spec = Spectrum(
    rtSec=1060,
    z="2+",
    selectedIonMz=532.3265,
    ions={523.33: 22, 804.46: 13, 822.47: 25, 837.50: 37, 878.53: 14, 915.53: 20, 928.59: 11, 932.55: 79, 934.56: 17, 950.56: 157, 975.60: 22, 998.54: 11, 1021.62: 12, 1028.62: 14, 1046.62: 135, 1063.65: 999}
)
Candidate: APSHVRRKI
Assignment confidence: 0.85
Calculated monoisotopic mass: 1062.6410 Da
Precursor error: -2.4 ppm
Intensity explained: 74%
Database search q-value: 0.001
Species: Homo sapiens
Observed mass: 1062.638 Da
Residues the ladder does not order: A1-R7
What each peak is:
523.33 → precursor-H2O^2
804.46 → b(7)
878.53 → y(7)-NH3
915.53 → b(8)-NH3
932.55 → b(8)
975.60 → y(8)-NH3
1063.65 → precursor

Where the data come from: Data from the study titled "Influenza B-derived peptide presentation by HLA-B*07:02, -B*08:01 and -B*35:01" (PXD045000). organism=Homo sapiens. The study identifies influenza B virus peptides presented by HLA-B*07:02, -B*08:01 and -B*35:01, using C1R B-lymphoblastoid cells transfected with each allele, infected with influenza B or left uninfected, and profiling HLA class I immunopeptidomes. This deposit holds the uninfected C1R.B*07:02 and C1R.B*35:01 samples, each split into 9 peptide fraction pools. Recorded for this sample: strain: C1R.B*07:02; material: B-lymphoblastoid cells; genotype: transfected with HLA-B*07:02; treatment: uninfected; extract: HLA class I peptides immunopurified with W6/32 antibody; fraction: pool 6. The spectra come from peptides that were not subjected to protease digestion. Instrument | Q Exactive.